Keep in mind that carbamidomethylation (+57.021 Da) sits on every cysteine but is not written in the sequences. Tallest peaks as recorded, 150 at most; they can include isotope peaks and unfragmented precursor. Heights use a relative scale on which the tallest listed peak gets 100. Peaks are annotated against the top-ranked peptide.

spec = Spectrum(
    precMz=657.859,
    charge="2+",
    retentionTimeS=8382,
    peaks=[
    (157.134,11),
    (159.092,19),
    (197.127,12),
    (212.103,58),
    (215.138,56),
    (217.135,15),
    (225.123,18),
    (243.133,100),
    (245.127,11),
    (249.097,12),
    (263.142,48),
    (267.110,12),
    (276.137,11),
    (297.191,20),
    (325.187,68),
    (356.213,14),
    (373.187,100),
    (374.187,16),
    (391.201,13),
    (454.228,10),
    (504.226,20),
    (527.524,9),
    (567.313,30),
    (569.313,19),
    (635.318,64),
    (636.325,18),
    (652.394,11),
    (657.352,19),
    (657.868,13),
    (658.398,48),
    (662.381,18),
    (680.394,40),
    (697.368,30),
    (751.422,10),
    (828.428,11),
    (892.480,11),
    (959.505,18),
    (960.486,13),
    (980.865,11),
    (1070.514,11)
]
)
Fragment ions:
y2 +ML	263.142
y3 +Q	391.201
y5 +PF	635.318
y8 +PNI	959.505
b2 +EL	243.133
b3 +I	356.213
b5 +PN	567.313
b6 +I	680.394
y3-H2O	373.187
b2-H2O	225.123
b6-H2O	662.381
a2	215.138
int PN	212.103
int PF-CO	217.135
int PF	245.127
int IPN	325.187
int PFQM	504.226
int PNIPFQ	697.368
y3-H2O 13C	374.187
y5 13C	636.325
Best hit: ELIPNIPFQML
Certainty: 99%
Next best: none
Mods: none | Formula: C62H99N13O16S | Backbone bonds with an ion: 6 of 10 | Source protein: Pyruvate carboxylase (Pc, A0A8C2LM04) | Position in protein: 633-643 | Measured neutral mass: 1313.703 Da | Termini: one end was not made by the enzyme

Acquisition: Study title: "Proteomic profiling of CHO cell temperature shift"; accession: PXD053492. Sample from Cricetulus griseus. Recorded for this sample: strain: CHO-K1 (monoclonal antibody producing); material: cells; medium: SFM-II; treatment: 37 °C (no shift). The enzyme used for digestion was trypsin. The measurements used Orbitrap Eclipse as the mass spectrometer and HCD for fragmentation.